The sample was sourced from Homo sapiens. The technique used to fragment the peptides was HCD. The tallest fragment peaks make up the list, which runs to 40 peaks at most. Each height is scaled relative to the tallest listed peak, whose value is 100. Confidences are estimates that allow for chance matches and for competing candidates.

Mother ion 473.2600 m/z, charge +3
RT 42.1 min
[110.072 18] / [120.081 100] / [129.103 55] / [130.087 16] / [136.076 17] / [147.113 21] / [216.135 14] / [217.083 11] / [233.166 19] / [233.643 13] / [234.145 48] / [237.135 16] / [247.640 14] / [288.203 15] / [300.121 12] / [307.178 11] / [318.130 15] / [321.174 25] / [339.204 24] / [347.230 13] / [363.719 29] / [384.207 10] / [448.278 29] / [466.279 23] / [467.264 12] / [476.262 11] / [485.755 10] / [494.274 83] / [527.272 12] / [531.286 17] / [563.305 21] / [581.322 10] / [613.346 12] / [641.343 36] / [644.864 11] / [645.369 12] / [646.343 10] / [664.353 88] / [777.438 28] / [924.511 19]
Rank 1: Q(+0.98)KVHFITDTLSK
Posterior probability: 0.90
Molecular formula: C64H104N16O20
Error: -2.2 ppm
Matched intensity: 87%
Bonds covered: 10 of 11
From protein: DNA polymerase beta (POLB, P06746)
Protein's organism: Homo sapiens
Neutral mass: 1416.758 Da
Stretches of unproven order: K2-V3
Matched peaks:
m/z 110.072: H immonium
m/z 120.081: F immonium
m/z 129.103: y1-H2O
m/z 130.087: y1-NH3
m/z 147.113: y1
m/z 216.135: y2-H2O
m/z 217.083: internal TD
m/z 234.145: y2
m/z 237.135: internal VH
m/z 247.640: b4^2
m/z 300.121: internal TDT-H2O
m/z 318.130: internal TDT
m/z 321.174: b5^2
m/z 339.204: b3-H2O
m/z 347.230: y3
m/z 384.207: internal VHF
m/z 448.278: y4
m/z 466.279: a4
m/z 476.262: b4-H2O
m/z 485.755: b8^2
m/z 494.274: b4
m/z 527.272: b9-H2O^2
m/z 531.286: y9^2
m/z 563.305: y5
m/z 613.346: a5
m/z 641.343: b5
m/z 644.864: y11^2
m/z 645.369: y11^2 13C
m/z 646.343: y6-H2O
m/z 664.353: y6
m/z 777.438: y7
m/z 924.511: y8